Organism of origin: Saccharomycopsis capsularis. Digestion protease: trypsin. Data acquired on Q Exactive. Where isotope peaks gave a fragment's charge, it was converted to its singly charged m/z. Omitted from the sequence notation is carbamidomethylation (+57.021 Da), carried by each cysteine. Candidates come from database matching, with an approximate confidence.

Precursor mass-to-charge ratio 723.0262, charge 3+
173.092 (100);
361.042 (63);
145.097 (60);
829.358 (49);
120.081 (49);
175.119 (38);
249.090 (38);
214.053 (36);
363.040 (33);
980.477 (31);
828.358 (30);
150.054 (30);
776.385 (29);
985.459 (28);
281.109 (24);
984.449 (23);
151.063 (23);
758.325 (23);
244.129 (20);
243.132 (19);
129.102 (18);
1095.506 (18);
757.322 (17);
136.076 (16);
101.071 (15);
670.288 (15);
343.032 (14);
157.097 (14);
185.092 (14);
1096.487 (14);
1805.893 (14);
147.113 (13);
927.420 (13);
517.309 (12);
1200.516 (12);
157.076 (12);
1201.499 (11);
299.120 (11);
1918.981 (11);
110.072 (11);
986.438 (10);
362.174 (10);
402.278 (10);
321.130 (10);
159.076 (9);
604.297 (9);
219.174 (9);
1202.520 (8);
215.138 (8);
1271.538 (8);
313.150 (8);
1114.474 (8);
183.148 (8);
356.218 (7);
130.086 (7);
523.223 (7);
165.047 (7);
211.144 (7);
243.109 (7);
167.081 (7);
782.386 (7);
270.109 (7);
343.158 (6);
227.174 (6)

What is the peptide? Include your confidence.
TM(+15.99)LELLNQLDGFGSDDRVK, probability 99%

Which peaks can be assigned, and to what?
y1: 147.113
y3: 402.278
y4: 517.309
y7: 776.385
y9: 980.477
y10: 1095.506
y14^2+: 782.386
y16: 1805.893
y17: 1918.981
b2: 249.090
b3: 362.174
b5: 604.297
y1-18: 129.102
y1-17: 130.086
b2-64: 185.092
int LEL: 356.218
imm. Q: 101.071
imm. F: 120.081

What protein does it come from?
26S proteasome regulatory subunit 6A (DASC09_052740, A0AAV5QTW8, Saccharomycopsis crataegensis), residues 314 to 332.

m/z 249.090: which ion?
That peak, m/z 249.090, is b2: the first 2 residues (TM), charge 1+.

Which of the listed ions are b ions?
b2, b3 and b5.

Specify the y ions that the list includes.
y1, y3, y4, y7, y9, y10, y14, y16 and y17.